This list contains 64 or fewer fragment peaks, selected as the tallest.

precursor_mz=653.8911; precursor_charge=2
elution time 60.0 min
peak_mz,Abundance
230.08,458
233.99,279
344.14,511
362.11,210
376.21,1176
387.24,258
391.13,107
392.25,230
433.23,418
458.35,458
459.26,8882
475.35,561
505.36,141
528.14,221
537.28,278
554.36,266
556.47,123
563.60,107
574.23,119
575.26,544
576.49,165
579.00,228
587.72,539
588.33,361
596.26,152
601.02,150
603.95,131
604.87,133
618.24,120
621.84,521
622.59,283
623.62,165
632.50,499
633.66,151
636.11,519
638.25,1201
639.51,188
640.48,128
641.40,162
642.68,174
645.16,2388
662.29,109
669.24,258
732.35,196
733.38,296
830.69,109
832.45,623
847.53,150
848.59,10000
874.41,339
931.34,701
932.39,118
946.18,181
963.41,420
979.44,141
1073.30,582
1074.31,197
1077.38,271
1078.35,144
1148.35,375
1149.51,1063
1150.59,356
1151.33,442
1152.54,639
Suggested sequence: (tmt)-NDPIYVK(tmt)
Assignment confidence: confident
Modified residues: a TMT 6/10/11-plex tag on the N-terminus and a TMT 6/10/11-plex tag on K7; Calculated mass: 1305.7698 Da; Share of listed intensity explained: 67%; Bond coverage: 5 of 6; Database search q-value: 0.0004; Neutral mass: 1305.768 Da; Termini: one end was not made by the enzyme
Peak assignments: b1 = 344.14; y1 = 376.21; y2-NH3 = 458.35; b2 = 459.26; y2 = 475.35; a3 = 528.14; y3 = 638.25; precursor-H2O++ = 645.16; b4 = 669.24; y4-H2O = 733.38; b5 = 832.45; y5 = 848.59; b6 = 931.34; b6 isotope = 932.39; y6 = 963.41

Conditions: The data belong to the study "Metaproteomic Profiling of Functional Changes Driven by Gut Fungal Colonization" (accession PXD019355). The analysed material came from Mus musculus. Sample details: material: jejunal tissue. Proteins were cut into peptides with trypsin. The instrument in this experiment was Orbitrap Fusion Lumos; ions were fragmented by CID. Fragment masses are of low resolution, good to about 0.5 m/z.